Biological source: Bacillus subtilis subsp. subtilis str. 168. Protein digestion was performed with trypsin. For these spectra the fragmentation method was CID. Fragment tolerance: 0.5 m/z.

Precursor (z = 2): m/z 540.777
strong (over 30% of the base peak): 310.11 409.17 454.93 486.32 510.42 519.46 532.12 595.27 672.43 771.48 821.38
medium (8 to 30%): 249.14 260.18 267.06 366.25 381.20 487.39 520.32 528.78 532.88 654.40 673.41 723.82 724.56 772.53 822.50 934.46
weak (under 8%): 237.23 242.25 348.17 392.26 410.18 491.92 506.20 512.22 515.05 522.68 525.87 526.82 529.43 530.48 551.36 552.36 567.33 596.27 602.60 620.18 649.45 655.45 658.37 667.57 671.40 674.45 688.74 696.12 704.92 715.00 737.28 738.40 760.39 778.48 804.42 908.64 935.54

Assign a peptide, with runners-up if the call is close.
(carb)-EHVWPELK (highly likely, 90%)

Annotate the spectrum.
y_2-H2O: 242.25
y_2: 260.18
b_2: 310.11
a_3: 381.20
b_3: 409.17
b_3 isotope: 410.18
y_7^2+: 454.93
y_4: 486.32
y_4 isotope: 487.39
parent-H2O^2+: 532.12
a_4: 567.33
b_4: 595.27
b_4 isotope: 596.27
y_5-H2O: 654.40
y_5: 672.43
y_5 isotope: 673.41
y_6: 771.48
y_6 isotope: 772.53
b_6: 821.38
b_6 isotope: 822.50
y_7: 908.64
b_7: 934.46
b_7 isotope: 935.54

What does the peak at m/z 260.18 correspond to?
The peak at m/z 260.18 comes from y_2, that is, the last 2 residues (LK), charge 1+.